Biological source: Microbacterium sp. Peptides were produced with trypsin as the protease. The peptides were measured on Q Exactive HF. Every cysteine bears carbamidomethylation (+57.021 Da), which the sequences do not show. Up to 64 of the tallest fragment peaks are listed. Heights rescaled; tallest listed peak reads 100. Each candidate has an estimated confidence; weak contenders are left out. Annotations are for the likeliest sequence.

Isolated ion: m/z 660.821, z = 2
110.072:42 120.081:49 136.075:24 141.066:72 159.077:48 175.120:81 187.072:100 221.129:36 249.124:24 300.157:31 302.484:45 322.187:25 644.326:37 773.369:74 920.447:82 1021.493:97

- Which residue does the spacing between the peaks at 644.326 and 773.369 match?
  The interval measures 129.043 and matches glutamate (E), residue mass 129.043.

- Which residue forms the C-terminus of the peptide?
  Arginine, symbol R.

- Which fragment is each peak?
  110.072 imm. H | 120.081 imm. F | 159.077 a2 | 175.120 y1 | 187.072 b2 | 221.129 int(TF-CO) | 249.124 int(TF) | 300.157 b3 | 322.187 y2 | 644.326 y5 | 773.369 y6 | 920.447 y7 | 1021.493 y8

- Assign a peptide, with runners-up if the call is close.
  GELTFENAHFR (almost certain)

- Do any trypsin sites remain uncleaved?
  Zero missed sites.

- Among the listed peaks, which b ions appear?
  b2 and b3.